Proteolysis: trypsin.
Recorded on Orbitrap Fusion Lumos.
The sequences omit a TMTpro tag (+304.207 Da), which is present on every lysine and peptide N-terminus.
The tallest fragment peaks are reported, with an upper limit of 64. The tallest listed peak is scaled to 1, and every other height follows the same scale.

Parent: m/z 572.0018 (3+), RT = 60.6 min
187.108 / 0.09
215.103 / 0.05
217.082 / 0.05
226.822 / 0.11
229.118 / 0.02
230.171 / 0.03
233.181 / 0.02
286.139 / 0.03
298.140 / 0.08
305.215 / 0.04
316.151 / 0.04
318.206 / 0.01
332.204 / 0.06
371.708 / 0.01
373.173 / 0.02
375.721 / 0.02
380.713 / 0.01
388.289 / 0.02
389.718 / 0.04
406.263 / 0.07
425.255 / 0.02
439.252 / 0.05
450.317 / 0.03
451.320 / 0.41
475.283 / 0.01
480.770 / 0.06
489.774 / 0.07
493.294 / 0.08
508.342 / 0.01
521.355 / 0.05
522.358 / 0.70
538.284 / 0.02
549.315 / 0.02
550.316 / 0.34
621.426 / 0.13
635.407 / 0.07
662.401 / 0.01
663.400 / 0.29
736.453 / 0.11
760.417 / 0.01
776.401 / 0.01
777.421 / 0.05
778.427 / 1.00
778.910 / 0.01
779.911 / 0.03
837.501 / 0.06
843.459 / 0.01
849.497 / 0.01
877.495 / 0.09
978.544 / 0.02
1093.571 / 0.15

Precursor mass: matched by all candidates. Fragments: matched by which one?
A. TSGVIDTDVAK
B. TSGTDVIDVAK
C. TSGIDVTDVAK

The answer is C. In terms of matched b and y ions, the counts are 11 for A, 9 for B and 13 for C.

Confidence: 99%
Labelled peaks: 451.320 = y1+ | 522.358 = y2+ | 621.426 = y3+ | 736.453 = y4+ | 837.501 = y5+ | 406.263 = b1+ | 493.294 = b2+ | 550.316 = b3+ | 663.400 = b4+ | 778.427 = b5+ | 877.495 = b6+ | 978.544 = b7+ | 1093.571 = b8+ | 475.283 = b2-H2O+ | 760.417 = b5-H2O+ | 635.407 = a4+ | 849.497 = a6+ | 187.108 = int DV-CO | 215.103 = int DV | 217.082 = int TD | 229.118 = int ID | 286.139 = int GID | 298.140 = int DVT-H2O | 316.151 = int DVT | 373.173 = int SGID | 305.215 = intact tag